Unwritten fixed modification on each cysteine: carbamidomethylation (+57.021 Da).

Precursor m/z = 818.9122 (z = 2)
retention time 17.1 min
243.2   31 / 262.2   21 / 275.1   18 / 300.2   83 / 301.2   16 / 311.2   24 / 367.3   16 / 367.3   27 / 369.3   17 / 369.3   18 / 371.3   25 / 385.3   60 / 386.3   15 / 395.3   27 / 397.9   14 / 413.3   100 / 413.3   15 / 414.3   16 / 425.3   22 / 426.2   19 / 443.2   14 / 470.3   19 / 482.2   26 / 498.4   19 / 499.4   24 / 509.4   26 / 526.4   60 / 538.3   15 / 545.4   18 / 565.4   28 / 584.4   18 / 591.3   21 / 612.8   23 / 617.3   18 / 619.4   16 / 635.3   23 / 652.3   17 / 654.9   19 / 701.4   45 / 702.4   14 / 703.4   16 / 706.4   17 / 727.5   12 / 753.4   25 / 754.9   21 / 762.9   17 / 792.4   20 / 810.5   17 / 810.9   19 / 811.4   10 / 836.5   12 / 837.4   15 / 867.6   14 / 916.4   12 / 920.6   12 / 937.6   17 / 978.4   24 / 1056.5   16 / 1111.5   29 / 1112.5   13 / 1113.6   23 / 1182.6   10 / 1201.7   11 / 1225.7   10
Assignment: ELGLIGSDSINNYNK (prob. 95%)
Share of listed intensity explained: 37%; Cleavages seen: 6 of 14; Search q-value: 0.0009; Protein match: N-terminal acetyltransferase B complex subunit MDM20 (MDM20, Q12387); Protein positions: 369-383; Precursor neutral mass: 1635.810 Da; Cleavage: one end was not made by the enzyme; Residues whose order the peaks leave open: E1-L2, G6-I10, N12-K15
Marked peaks:
| m/z | ion |
|---|---|
| 243.2 | b2 |
| 300.2 | b3 |
| 385.3 | a4 |
| 395.3 | b4-H2O |
| 413.3 | b4 |
| 498.4 | a5 |
| 526.4 | b5 |
| 538.3 | y4 |
| 565.4 | b6-H2O |
| 612.8 | y11(2+) |
| 635.3 | y5-NH3 |
| 652.3 | y5 |
| 1111.5 | y10 |
| 1112.5 | y10 M+1 |

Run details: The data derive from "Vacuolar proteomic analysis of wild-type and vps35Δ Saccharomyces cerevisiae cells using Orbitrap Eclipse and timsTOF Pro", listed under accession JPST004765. Source species: Saccharomyces cerevisiae. Sample details: strain: BY4741; material: isolated vacuoles; genotype: wild type; time: stationary phase. Digestion protease: trypsin. MS2 resolution: low (0.5 m/z tolerance).